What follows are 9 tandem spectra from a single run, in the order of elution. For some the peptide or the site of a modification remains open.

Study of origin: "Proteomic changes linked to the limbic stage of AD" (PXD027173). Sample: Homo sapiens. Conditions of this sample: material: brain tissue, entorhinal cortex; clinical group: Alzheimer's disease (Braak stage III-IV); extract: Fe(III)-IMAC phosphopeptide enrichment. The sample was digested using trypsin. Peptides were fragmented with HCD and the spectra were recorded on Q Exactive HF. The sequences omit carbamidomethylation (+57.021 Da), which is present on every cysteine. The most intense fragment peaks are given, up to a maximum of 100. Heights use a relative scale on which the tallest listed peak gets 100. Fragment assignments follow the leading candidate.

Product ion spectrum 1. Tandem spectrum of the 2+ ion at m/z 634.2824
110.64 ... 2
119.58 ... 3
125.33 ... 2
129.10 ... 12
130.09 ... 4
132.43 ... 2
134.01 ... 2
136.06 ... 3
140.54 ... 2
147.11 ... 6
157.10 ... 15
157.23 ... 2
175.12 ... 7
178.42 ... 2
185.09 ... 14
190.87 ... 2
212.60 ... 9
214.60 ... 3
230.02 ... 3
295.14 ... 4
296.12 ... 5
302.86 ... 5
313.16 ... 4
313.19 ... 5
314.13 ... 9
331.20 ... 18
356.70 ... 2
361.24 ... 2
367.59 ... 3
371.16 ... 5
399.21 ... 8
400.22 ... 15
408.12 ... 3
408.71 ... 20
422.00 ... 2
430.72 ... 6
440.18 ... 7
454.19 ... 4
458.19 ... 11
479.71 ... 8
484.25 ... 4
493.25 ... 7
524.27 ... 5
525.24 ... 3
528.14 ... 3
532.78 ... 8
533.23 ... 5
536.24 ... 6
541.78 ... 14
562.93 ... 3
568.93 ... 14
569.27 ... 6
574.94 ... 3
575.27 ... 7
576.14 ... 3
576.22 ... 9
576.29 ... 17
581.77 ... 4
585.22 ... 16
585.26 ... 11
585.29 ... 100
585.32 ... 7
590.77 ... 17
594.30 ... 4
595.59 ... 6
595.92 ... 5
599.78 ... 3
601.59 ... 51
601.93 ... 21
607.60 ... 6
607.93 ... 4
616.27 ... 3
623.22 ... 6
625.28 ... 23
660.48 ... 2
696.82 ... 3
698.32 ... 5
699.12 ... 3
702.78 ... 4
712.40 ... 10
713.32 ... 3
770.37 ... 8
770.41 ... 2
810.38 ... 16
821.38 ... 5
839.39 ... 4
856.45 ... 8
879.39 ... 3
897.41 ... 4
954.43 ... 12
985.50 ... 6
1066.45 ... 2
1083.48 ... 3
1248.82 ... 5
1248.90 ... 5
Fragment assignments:
147.11 y1
331.20 y3
713.32 y6
810.38 y7
897.41 y8
954.43 y9
1083.48 y10
590.77 y11^2
185.09 b2
314.13 b3
371.16 b4
458.19 b5
770.37 b8
129.10 y1-H2O
130.09 y1-NH3
313.19 y3-H2O
400.22 y4-H3PO4
712.40 y7-H3PO4
356.70 y7-H3PO4^2
879.39 y8-H2O
856.45 y9-H3PO4
985.50 y10-H3PO4
1066.45 y10-NH3
493.25 y10-H3PO4^2
533.23 y10-H2O^2
541.78 y11-H3PO4^2
296.12 b3-H2O
440.18 b5-H2O
839.39 b9-H3PO4
157.10 a2
585.29 precursor-H3PO4^2
625.28 precursor-H2O^2
Putative IDs:
#1 SPEGSPSKS[Phospho]PSK (confidence 98%)
Elemental formula: C49H83N14O23P
Neutral mass: 1266.550 Da

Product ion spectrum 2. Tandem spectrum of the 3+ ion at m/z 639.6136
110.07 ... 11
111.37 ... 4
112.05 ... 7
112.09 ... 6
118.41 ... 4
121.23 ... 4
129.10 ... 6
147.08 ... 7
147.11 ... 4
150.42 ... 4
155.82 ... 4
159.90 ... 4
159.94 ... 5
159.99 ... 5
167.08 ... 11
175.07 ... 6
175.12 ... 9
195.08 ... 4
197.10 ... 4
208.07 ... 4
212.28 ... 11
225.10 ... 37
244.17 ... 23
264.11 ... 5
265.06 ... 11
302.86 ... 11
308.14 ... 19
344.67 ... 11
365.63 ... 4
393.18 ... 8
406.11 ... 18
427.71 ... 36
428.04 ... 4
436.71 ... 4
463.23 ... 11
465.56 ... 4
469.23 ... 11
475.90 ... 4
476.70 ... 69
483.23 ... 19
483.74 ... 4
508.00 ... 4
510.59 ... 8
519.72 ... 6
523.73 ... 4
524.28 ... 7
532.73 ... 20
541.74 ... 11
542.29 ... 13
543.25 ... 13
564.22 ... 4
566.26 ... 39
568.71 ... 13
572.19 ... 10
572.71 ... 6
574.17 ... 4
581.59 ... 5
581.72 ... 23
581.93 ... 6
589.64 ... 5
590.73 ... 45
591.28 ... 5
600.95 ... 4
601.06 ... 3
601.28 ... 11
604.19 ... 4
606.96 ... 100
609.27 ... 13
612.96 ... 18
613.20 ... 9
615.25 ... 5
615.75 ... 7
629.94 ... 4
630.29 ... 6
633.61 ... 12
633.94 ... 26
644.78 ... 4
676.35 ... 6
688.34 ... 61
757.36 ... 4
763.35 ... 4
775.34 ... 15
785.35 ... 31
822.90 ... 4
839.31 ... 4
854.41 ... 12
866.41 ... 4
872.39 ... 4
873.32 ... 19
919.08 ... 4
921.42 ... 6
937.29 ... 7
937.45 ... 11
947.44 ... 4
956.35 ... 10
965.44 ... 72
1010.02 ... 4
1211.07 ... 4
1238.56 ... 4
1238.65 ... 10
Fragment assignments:
175.12 y1
463.23 y4
591.28 y5
688.34 y6
344.67 y6^2
476.70 y8^2
543.25 y14^3
581.59 y15^3
175.07 b2
630.29 b6
965.44 b9
483.23 b9^2
615.25 b11^2
757.36 y7-H3PO4
854.41 y8-H3PO4
427.71 y8-H3PO4^2
822.90 y15-H3PO4^2
866.41 y16-H3PO4^2
947.44 b9-H2O
566.26 b11-H3PO4^2
147.08 a2
937.45 a9
606.96 precursor-H3PO4^3
633.61 precursor-H2O^3
633.94 precursor-NH3^3
265.06 internal-PS[Phospho]
110.07 immonium H
112.09 immonium R-NH3
581.93 y15^3 13C
615.75 b11^2 13C
Putative IDs:
#1 SSDSPRPTHPS[Phospho]PQSSNR (confidence 99%)
Elemental formula: C73H118N27O32P
Neutral mass: 1915.819 Da

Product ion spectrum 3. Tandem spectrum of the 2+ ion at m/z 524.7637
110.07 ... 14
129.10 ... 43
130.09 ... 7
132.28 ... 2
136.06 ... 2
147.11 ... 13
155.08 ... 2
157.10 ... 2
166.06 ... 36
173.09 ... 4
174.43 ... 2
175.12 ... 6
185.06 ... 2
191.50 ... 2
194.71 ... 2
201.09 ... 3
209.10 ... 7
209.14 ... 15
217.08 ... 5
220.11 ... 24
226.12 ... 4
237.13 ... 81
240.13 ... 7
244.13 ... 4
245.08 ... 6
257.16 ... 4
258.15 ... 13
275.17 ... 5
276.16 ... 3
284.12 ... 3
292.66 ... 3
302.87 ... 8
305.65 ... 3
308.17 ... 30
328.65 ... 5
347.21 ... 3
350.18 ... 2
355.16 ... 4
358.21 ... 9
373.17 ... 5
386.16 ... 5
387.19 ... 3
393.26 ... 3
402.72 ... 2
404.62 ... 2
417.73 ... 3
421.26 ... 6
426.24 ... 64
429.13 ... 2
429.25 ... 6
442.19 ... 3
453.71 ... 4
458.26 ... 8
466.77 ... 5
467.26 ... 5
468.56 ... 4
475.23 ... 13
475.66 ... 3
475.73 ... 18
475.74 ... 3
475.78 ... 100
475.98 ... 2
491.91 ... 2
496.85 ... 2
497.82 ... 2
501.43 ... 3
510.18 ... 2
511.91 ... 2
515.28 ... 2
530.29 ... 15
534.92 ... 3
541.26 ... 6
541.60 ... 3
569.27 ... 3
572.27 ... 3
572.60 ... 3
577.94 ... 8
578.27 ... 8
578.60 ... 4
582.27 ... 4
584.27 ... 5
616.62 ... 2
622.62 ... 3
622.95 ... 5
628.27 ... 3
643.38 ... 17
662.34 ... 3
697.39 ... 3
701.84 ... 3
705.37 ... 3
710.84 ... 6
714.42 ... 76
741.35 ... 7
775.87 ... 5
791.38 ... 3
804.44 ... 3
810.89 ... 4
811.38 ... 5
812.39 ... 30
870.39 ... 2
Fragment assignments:
147.11 y1
275.17 y2
628.27 y5
741.35 y6
812.39 y7
475.23 y8^2
237.13 b2
308.17 b3
421.26 b4
129.10 y1-H2O
130.09 y1-NH3
257.16 y2-H2O
258.15 y2-NH3
358.21 y3-H3PO4
429.25 y4-H3PO4
530.29 y5-H3PO4
643.38 y6-H3PO4
714.42 y7-H3PO4
426.24 y8-H3PO4^2
804.44 b8-H3PO4
402.72 b8-H3PO4^2
209.14 a2
393.26 a4
475.78 precursor-H3PO4^2
155.08 internal-TA-H2O
173.09 internal-TA
209.10 internal-HA
110.07 immonium H
Putative IDs:
#1 VHAITAT[Phospho]QK (confidence 85%)
#2 VHAIT[Phospho]ATQK (confidence 10%)
Elemental formula: C42H74N13O16P
Neutral mass: 1047.513 Da

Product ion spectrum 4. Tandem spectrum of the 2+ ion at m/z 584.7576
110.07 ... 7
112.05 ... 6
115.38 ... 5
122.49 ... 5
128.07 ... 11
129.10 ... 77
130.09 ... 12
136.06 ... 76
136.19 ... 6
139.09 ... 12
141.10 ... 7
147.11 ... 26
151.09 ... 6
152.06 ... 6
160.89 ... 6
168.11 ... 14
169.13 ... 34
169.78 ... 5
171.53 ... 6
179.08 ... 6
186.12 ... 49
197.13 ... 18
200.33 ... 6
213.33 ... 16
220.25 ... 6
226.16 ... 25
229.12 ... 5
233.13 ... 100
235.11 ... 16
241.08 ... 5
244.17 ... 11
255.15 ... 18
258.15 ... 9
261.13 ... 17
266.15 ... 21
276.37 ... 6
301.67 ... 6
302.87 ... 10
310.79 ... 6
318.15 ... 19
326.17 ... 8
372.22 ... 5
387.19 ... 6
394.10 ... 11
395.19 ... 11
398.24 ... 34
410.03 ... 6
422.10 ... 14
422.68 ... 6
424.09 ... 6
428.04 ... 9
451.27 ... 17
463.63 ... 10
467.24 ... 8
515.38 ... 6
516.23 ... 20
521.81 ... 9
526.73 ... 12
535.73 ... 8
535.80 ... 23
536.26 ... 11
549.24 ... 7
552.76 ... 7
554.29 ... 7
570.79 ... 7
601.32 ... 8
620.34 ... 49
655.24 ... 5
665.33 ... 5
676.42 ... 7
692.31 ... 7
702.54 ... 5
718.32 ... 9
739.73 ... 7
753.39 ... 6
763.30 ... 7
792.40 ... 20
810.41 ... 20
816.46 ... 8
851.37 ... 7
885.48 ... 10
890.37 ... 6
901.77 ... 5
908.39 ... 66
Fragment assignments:
147.11 y1
244.17 y2
398.24 y4
851.37 y8
908.39 y9
261.13 b2
318.15 b3
129.10 y1-H2O
130.09 y1-NH3
226.16 y2-H2O
554.29 y6-H3PO4
763.30 y7-NH3
753.39 y8-H3PO4
810.41 y9-H3PO4
890.37 y9-H2O
197.13 b2-CH4SO
233.13 a2
552.76 precursor-CH4SO^2
Putative IDs:
#1 M[Oxidation]IGAQSS[Phospho]PGPK (confidence 75%)
#2 M[Oxidation]IGAQS[Phospho]SPGPK (confidence 20%)
Neutral mass: 1167.501 Da

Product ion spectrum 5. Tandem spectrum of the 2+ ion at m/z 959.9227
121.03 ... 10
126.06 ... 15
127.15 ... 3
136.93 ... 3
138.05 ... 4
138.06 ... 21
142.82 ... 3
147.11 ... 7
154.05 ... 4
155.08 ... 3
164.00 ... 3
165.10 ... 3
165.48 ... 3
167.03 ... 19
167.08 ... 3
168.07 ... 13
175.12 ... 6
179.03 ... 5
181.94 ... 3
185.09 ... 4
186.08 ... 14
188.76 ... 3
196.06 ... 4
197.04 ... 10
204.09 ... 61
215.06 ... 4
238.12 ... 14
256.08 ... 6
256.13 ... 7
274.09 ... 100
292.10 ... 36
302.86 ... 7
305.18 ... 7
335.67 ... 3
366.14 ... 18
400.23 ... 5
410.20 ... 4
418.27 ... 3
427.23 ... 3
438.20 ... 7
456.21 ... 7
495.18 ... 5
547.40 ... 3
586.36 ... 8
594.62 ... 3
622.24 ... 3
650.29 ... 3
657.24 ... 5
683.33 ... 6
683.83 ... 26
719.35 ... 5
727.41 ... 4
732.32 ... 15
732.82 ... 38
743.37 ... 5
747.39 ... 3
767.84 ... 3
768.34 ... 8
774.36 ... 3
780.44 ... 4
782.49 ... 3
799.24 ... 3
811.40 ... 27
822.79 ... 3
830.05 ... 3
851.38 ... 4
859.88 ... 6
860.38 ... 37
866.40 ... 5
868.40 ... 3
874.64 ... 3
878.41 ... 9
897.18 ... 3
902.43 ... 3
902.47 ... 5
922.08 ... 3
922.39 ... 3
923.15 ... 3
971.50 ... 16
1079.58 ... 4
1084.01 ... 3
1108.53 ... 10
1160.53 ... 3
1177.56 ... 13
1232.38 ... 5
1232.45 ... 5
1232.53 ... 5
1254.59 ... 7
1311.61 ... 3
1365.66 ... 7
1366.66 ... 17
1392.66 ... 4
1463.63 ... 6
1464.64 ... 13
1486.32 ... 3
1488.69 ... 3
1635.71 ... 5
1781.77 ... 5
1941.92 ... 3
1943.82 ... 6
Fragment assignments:
147.11 y1
305.18 y3
418.27 y4
586.36 y6
971.50 y10
1463.63 y16
732.32 y16^2
767.84 y17^2
859.88 y19^2
456.21 b5
1365.66 y16-H3PO4
683.33 y16-H3PO4^2
438.20 b5-H2O
Putative IDs:
#1 AEPSAPGGGGS[Phospho]PGACPALGTK (confidence 85%)
#2 something else (confidence 15%)
Elemental formula: C76H124N23O31PS
Neutral mass: 1917.831 Da

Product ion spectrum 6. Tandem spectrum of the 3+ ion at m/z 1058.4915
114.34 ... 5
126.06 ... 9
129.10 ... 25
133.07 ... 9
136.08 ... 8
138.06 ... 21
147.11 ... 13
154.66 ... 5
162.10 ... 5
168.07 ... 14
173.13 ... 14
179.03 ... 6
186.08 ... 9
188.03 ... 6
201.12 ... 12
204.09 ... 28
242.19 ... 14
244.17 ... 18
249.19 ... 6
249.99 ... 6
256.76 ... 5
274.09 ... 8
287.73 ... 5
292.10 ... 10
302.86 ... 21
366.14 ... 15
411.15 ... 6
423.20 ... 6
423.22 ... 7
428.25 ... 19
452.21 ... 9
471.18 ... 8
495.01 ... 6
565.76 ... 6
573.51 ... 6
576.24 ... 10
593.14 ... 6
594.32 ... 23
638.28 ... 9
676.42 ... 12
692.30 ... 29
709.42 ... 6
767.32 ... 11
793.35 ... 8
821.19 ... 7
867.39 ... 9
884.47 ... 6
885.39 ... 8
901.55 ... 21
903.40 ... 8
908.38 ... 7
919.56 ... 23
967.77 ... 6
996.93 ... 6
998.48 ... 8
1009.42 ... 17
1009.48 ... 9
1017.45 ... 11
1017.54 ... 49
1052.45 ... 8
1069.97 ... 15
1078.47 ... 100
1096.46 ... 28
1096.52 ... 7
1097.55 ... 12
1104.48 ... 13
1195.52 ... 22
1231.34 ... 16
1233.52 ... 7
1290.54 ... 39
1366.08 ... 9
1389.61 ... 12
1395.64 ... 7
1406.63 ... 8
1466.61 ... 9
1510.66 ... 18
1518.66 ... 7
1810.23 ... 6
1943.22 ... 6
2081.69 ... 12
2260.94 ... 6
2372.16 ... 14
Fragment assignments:
147.11 y1
244.17 y2
1017.45 y9
1104.48 y10
1233.52 y11
1290.54 y12
1389.61 y13
1518.66 y14
1078.47 y20^2
1366.08 y25^2
201.12 b2
1017.54 b9
129.10 y1-H2O
908.38 y17-H2O^2
709.42 b7-H3PO4
919.56 b9-H3PO4
173.13 a2
452.21 internal-PPQE
576.24 internal-PST[Phospho]PI
638.28 internal-PPQEGE
Putative IDs:
#1 SILKPST[Phospho]PIPPQEGEEVGESSEEQDNAPK picked at isotope +1 (confidence 55%)
#2 SILKPS[Phospho]TPIPPQEGEEVGESSEEQDNAPK picked at isotope +1 (confidence 35%)
Neutral mass: 3172.453 Da (M+1 peak)

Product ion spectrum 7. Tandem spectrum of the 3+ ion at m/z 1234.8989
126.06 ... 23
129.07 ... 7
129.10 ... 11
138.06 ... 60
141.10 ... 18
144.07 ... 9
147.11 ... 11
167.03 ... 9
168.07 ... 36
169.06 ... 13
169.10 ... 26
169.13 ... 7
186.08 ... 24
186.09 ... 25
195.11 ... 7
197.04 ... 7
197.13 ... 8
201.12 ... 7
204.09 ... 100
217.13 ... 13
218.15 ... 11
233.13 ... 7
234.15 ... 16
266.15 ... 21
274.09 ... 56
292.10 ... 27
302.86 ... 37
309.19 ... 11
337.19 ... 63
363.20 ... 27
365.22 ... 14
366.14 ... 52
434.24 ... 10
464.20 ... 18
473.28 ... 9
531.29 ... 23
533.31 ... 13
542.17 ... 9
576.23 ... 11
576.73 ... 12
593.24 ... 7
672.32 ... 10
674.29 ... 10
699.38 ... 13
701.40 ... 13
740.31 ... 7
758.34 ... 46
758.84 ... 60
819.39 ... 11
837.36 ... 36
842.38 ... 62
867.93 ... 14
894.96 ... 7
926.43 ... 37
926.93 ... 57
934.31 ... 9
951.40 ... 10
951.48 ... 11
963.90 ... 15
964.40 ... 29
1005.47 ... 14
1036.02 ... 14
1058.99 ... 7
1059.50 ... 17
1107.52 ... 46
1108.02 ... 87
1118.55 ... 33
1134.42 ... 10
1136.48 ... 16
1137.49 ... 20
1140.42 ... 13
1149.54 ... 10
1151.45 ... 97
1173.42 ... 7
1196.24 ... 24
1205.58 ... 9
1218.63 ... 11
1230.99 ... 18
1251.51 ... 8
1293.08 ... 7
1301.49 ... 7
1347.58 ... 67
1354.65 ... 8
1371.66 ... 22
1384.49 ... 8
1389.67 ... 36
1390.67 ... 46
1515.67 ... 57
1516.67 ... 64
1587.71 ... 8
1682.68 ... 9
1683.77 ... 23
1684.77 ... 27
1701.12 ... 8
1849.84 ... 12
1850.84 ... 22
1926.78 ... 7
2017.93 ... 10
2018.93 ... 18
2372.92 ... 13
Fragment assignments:
147.11 y1
218.15 y2
1151.45 y10
576.23 y10^2
1347.58 y12
674.29 y12^2
1515.67 y14
758.34 y14^2
842.38 y16^2
926.43 y18^2
1058.99 y21^2
1107.52 y22^2
672.32 b6
819.39 b7
1005.47 b8
1118.55 b9
1205.58 b10
1849.84 b16
2017.93 b18
1684.77 b31^2
129.10 y1-H2O
201.12 y2-NH3
1134.42 y10-NH3
1389.67 b12-H3PO4
1850.84 precursor^2
266.15 internal-PPA
337.19 internal-PAPA
363.20 internal-PPPA
365.22 internal-PAPV
434.24 internal-PPAPA
531.29 internal-PPPAPA
533.31 internal-PAPAPV
576.73 y10^2 13C
758.84 y14^2 13C
926.93 y18^2 13C
1059.50 y21^2 13C
1108.02 y22^2 13C
1390.67 b12-H3PO4 13C
1516.67 y14 13C
2018.93 b18 13C
Putative IDs:
#1 KAEDLDFWLSTT[Phospho]PPPAPAPAPAPVPSTDECEDAK picked at isotope +2 (confidence 55%)
#2 KAEDLDFWLST[Phospho]TPPPAPAPAPAPVPSTDECEDAK picked at isotope +2 (confidence 25%)
#3 KAEDLDFWLS[Phospho]TTPPPAPAPAPAPVPSTDECEDAK picked at isotope +2 (confidence 10%)
Neutral mass: 3701.675 Da (M+2 peak)

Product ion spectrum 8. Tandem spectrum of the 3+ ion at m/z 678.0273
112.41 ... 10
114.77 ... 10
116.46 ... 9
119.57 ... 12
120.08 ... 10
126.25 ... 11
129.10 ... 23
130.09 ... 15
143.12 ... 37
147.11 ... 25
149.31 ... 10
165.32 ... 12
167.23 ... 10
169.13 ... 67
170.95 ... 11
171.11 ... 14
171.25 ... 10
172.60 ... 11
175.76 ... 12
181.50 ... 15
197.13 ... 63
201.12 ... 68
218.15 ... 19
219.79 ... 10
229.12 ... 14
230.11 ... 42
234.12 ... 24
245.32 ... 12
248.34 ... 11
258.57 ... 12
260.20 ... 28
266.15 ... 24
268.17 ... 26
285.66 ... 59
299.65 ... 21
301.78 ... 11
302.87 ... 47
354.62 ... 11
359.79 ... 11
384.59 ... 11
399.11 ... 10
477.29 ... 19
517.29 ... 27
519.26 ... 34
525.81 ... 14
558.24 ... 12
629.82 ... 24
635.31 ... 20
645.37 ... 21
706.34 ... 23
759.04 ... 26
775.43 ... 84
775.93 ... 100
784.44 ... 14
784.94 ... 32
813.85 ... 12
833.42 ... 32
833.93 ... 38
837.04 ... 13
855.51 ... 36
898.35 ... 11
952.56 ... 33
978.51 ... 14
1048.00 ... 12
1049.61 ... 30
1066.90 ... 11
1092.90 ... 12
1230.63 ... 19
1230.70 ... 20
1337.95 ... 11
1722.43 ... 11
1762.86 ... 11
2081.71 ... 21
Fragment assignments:
147.11 y1
218.15 y2
645.37 y6
855.51 y8
952.56 y9
1049.61 y10
833.42 y16^2
171.11 b2
268.17 b3
129.10 y1-H2O
130.09 y1-NH3
201.12 y2-NH3
784.44 y16-H3PO4^2
143.12 a2
266.15 internal-PPA
833.93 y16^2 13C
Putative IDs:
#1 AVPVPPAPSS[Phospho]PPPLWAGLAK (confidence 65%)
#2 AVPVPPAPS[Phospho]SPPPLWAGLAK (confidence 25%)
Neutral mass: 2031.060 Da

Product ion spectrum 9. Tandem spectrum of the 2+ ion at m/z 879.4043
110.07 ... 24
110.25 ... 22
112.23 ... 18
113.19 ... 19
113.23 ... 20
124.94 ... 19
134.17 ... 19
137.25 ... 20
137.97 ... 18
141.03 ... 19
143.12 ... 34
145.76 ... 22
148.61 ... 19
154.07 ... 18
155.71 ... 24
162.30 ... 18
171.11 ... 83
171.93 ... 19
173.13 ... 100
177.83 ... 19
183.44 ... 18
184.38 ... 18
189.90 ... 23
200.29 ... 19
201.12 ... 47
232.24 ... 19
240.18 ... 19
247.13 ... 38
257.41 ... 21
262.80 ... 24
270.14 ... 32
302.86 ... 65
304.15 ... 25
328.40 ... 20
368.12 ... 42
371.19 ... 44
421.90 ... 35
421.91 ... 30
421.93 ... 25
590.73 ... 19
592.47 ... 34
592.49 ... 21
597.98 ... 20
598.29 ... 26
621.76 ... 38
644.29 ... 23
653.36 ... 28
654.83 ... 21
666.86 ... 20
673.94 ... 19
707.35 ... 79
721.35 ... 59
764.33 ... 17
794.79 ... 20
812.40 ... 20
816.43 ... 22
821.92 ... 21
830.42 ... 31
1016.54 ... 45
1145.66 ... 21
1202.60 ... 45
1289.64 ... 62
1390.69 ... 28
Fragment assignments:
247.13 y2
304.15 y3
653.36 y6
816.43 y7
1016.54 y9
1202.60 y11
1289.64 y12
1390.69 y13
201.12 b2
368.12 b3
621.76 b11^2
270.14 b3-H3PO4
371.19 b4-H3PO4
644.29 b7-H3PO4
707.35 b14-H3PO4^2
173.13 a2
830.42 precursor-H3PO4^2
143.12 internal-LG-CO
171.11 internal-LG
110.07 immonium H
Putative IDs:
#1 SLS[Phospho]TSGESLYHVLGLD (confidence 95%)
#2 S[Phospho]LSTSGESLYHVLGLD (confidence 5%)
Elemental formula: C73H117N18O30P
Neutral mass: 1756.794 Da